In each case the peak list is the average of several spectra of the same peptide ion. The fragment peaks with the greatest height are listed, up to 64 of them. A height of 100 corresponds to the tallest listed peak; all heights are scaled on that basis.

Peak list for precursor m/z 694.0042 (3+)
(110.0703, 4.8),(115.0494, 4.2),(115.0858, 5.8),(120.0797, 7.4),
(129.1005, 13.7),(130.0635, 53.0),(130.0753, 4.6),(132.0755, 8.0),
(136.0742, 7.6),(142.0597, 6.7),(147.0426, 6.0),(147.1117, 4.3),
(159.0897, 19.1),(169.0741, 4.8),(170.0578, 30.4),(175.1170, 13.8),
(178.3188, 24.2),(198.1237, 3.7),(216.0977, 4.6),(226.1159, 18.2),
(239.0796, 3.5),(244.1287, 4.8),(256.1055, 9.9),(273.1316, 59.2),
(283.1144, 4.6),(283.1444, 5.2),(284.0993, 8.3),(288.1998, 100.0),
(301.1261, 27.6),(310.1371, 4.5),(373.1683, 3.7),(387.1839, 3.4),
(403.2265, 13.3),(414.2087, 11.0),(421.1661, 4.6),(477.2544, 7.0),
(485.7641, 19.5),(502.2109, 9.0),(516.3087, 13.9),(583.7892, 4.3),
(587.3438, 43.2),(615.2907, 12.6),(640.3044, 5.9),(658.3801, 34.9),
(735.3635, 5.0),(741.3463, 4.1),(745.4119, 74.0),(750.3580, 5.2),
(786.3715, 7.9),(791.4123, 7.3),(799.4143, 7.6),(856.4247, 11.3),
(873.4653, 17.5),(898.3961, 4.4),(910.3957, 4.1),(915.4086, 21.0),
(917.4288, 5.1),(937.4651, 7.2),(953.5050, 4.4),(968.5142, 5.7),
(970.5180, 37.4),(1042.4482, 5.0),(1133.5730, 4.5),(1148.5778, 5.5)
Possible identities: {"NWIDKEEY(diox)PQSAAIDLR": "very strong, 99%"}
Elemental formula: C91H138N24O32
Monoisotopic mass: 2078.9909 Da
Cleavages seen: 13 of 16
Annotated peaks:
(110.0703, 4.8) = none,(115.0494, 4.2) = none,(115.0858, 5.8) = none,(120.0797, 7.4) = none,
(129.1005, 13.7) = none,(130.0635, 53.0) = none,(130.0753, 4.6) = none,(132.0755, 8.0) = none,
(136.0742, 7.6) = Y immonium,(142.0597, 6.7) = none,(147.0426, 6.0) = none,(147.1117, 4.3) = none,
(159.0897, 19.1) = W immonium,(169.0741, 4.8) = none,(170.0578, 30.4) = none,(175.1170, 13.8) = y1,
(178.3188, 24.2) = none,(198.1237, 3.7) = internal PQ-CO,(216.0977, 4.6) = internal QS,(226.1159, 18.2) = internal PQ,
(239.0796, 3.5) = none,(244.1287, 4.8) = internal DK,(256.1055, 9.9) = none,(273.1316, 59.2) = a2,
(283.1144, 4.6) = b2-H2O,(283.1444, 5.2) = none,(284.0993, 8.3) = b2-NH3,(288.1998, 100.0) = y2,
(301.1261, 27.6) = b2,(310.1371, 4.5) = none,(373.1683, 3.7) = internal DKE,(387.1839, 3.4) = internal KEE,
(403.2265, 13.3) = y3,(414.2087, 11.0) = b3,(421.1661, 4.6) = internal Y(diox)PQ,(477.2544, 7.0) = y9-NH3²⁺,
(485.7641, 19.5) = y9²⁺,(502.2109, 9.0) = internal DKEE,(516.3087, 13.9) = y4,(583.7892, 4.3) = none,
(587.3438, 43.2) = y5,(615.2907, 12.6) = none,(640.3044, 5.9) = b5-NH3,(658.3801, 34.9) = y6,
(735.3635, 5.0) = none,(741.3463, 4.1) = none,(745.4119, 74.0) = y7,(750.3580, 5.2) = none,
(786.3715, 7.9) = b6,(791.4123, 7.3) = none,(799.4143, 7.6) = none,(856.4247, 11.3) = none,
(873.4653, 17.5) = y8,(898.3961, 4.4) = none,(910.3957, 4.1) = none,(915.4086, 21.0) = b7,
(917.4288, 5.1) = none,(937.4651, 7.2) = none,(953.5050, 4.4) = none,(968.5142, 5.7) = none,
(970.5180, 37.4) = y9,(1042.4482, 5.0) = none,(1133.5730, 4.5) = none,(1148.5778, 5.5) = none

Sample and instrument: The sample is from Escherichia coli. Precursor fragmentation: HCD.